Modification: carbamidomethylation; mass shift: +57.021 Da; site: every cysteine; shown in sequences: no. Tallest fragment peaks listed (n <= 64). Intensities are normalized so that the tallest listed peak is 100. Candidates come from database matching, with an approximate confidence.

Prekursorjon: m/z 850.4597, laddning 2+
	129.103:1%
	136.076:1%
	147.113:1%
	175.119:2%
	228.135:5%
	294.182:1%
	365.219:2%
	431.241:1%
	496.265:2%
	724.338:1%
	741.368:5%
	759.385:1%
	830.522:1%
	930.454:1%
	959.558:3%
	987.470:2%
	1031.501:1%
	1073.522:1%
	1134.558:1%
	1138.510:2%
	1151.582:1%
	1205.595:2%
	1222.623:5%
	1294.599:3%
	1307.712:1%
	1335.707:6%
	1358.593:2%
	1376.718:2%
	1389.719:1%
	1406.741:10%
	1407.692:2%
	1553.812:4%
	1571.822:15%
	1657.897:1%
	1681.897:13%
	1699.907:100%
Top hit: RRPSEDEPLAALAFK (near certain, 99%)
Modified residues: none; Precursor error: -0.3 ppm; Cleavages seen: 7 of 14; Protein: Elongation factor G (fusA1, A0ABY3Z3I9); Residues: 314-328; Protein's organism: Streptomyces rimosus
Explained peaks:
- y(1), 147.113
- y(2), 294.182
- y(3), 365.219
- y(8), 830.522
- y(9), 959.558
- b(6), 741.368
- b(10), 1151.582
- b(11), 1222.623
- b(12), 1335.707
- b(13), 1406.741
- b(14), 1553.812
- y(1)-18, 129.103
- b(6)-17, 724.338
- b(10)-17, 1134.558
- b(11)-17, 1205.595
- b(13)-17, 1389.719
- a(12), 1307.712
- precursor, 1699.907

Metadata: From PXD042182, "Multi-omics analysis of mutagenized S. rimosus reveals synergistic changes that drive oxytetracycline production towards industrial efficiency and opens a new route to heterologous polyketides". Sampled organism(s): Streptomyces rimosus subsp. rimosus. The sample: material: cells. The enzyme used for digestion was trypsin. Spectra from Q Exactive HF. Note that fragments of known charge are reported as if singly charged.